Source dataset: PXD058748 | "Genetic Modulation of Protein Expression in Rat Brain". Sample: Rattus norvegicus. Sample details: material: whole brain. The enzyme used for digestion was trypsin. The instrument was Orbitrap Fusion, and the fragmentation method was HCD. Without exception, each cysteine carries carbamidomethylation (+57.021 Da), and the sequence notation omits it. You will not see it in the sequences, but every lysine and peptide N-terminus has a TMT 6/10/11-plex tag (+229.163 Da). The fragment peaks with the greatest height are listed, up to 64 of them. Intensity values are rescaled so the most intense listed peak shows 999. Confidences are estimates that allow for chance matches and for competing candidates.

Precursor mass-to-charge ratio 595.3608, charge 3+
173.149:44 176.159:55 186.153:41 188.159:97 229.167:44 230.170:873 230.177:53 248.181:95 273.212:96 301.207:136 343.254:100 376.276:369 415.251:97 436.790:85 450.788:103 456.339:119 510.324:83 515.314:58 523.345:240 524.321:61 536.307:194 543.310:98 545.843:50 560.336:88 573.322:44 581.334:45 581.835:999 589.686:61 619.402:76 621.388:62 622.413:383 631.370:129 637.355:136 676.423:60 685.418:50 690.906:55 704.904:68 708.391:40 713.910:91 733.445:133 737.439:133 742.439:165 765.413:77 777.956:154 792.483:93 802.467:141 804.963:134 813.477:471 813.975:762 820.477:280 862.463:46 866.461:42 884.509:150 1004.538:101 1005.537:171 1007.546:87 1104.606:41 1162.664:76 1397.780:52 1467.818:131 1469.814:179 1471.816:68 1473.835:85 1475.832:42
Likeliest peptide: ANQKFDVFK (confidence 0.99)
Mods: only the fixed ones
Molecular formula: C75[13C]12H137N16[15N]3O20
Theoretical neutral mass: 1783.0601 Da
Error: +0.3 ppm
Bond coverage: 8 of 8
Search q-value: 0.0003
From protein: Cystatin-B (Cstb, P01041)
Protein positions: 31-39
Taxon: Rattus norvegicus
Order not shown by the fragments: none
Fragment matches:
mz,ion
230.170,tag ion
273.212,a1
301.207,b1
376.276,y1
415.251,b2
450.788,b4^2
515.314,a3
523.345,y2
524.321,b5^2
543.310,b3
573.322,b6-17^2
581.835,b6^2
589.686,parent-17^3
621.388,y6^2
622.413,y3
631.370,b7^2
685.418,y7^2
704.904,b8^2
737.439,y4
742.439,y8^2
884.509,y5
1162.664,b6
Further peaks fit a co-eluting peptide: IIYGGSVTGATCK (3+, m/z 595.67): b2 456.339, y2 536.307, b3 619.402, y3 637.355, b4 676.423, y4 708.391, b5 733.445, y5 765.413, b6 820.477, y6 866.461